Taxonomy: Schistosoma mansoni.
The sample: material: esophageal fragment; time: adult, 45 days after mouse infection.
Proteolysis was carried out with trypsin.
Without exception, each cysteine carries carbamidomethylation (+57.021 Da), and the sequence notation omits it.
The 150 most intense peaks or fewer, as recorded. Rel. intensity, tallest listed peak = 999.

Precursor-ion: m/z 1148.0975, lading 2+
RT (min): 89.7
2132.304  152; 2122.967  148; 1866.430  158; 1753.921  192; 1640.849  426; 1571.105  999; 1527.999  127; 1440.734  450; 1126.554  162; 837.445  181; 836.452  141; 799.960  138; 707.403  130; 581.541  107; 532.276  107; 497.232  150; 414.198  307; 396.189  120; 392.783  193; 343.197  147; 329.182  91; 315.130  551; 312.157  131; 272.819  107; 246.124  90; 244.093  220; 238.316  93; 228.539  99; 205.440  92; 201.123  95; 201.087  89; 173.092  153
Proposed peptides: {"GADAVQLTVAEQYIEAFSALAK": "90%"}
PTMs: none | Elemental formula: C103H163N25O34 | Monoisotopic mass: 2294.1794 Da | Cleavages seen: 8 of 21 | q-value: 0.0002 | Residues whose order the peaks leave open: G1-D3, T8-V9, A10-I14, A16-K22
Fragment annotation: 315.130 b4, 1440.734 y13, 1640.849 y15, 414.198 b5, 244.093 b3, 1753.921 y16, 837.445 b9-H2O, 173.092 int(AE-CO), 343.197 int(QLT), 836.452 y8, 707.403 y7, 396.189 b5-H2O, 201.123 y2-NH3, 201.087 int(AE)